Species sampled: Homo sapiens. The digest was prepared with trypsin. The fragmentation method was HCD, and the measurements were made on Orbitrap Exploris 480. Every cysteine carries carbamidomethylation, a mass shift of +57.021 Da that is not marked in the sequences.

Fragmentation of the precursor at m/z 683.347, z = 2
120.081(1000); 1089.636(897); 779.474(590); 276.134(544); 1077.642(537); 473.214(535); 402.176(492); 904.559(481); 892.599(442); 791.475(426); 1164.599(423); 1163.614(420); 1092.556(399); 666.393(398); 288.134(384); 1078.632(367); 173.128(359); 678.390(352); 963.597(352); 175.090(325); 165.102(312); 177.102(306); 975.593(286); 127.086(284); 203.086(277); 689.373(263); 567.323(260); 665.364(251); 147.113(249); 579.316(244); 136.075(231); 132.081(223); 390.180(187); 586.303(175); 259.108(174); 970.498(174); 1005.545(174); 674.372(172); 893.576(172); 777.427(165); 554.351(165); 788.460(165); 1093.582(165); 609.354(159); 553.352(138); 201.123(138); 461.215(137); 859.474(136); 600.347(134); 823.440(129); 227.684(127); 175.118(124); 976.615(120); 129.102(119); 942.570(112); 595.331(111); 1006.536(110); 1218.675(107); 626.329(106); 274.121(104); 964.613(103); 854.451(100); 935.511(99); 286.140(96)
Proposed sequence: AMASLDNEFVLR, probability 90%
Modifications: none; Formula: C59H96N16O19S; Explained intensity: 17%; Bonds covered: 5 of 11; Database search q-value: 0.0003; Protein match: Receptor-interacting serine/threonine-protein kinase 3 (RIPK3, Q9Y572); Organism: Homo sapiens; Order not fixed by the main ion series: A1-M2, L5-D6, N7-L11
Assigned peaks: 120.081 -> imm. F; 1163.614 -> y10; 1092.556 -> y9; 175.090 -> a2; 203.086 -> b2; 1005.545 -> y8; 777.427 -> y6; 175.118 -> y1; 274.121 -> b3